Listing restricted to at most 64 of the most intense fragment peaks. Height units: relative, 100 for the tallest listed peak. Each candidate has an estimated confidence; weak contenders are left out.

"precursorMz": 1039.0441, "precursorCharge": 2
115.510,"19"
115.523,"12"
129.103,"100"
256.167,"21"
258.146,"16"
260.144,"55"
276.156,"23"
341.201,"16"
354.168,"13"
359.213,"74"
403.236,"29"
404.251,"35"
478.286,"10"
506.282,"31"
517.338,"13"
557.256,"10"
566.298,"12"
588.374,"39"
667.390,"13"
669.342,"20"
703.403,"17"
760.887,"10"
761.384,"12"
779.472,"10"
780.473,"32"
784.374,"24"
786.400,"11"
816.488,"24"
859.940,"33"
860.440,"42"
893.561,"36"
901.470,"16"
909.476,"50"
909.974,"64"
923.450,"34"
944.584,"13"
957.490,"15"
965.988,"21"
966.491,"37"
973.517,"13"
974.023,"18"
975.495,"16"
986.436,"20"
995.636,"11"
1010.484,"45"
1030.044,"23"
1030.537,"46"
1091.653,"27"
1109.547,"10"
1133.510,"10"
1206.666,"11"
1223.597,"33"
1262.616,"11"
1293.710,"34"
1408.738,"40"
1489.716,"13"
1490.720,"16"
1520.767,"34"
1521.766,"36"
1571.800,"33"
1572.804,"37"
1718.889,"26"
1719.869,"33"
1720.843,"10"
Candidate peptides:
#1 MKVFYDSDFKLDALKEK, 99%
PTMs: none
Precursor error: +6.5 ppm
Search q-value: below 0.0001
Measured neutral mass: 2076.074 Da
Residues the ladder does not order: none
Labelled peaks: 129.103 y1-18 | 258.146 y2-18 | 260.144 b2 | 276.156 y2 | 341.201 b3-18 | 359.213 b3 | 404.251 y3 | 478.286 a4 | 506.282 b4 | 517.338 y4 | 588.374 y5 | 669.342 b5 | 703.403 y6 | 784.374 b6 | 786.400 y13^2 | 816.488 y7 | 859.940 y14^2 | 860.440 y14^2 13C | 901.470 b15^2 | 909.476 y15^2 | 909.974 y15^2 13C | 944.584 y8 | 965.988 b16^2 | 966.491 b16^2 13C | 973.517 y16^2 | 974.023 y16^2 13C | 986.436 b8 | 1030.044 precursor-18^2 | 1030.537 precursor-17^2 | 1091.653 y9 | 1133.510 b9 | 1206.666 y10 | 1293.710 y11 | 1408.738 y12 | 1489.716 b12 | 1490.720 b12 13C | 1571.800 y13 | 1572.804 y13 13C | 1718.889 y14
Probable second peptide in the scan: ELEANPSINVSPSFDATGTK, 2+, precursor 1039.01. Ions: 557.256 b5 | 923.450 y9 | 1010.484 y10 | 1109.547 y11 | 1223.597 y12 | 1520.767 y15

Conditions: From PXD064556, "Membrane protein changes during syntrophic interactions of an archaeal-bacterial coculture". Organisms in this study: Nitratidesulfovibrio vulgaris str. Hildenborough and Methanococcus maripaludis S2. Recorded for this sample: material: whole cells; medium: CCMA medium, anaerobic, 37 °C; time: stationary phase. Digest: trypsin. The instrument in this experiment was Orbitrap Exploris 480; ions were fragmented by HCD.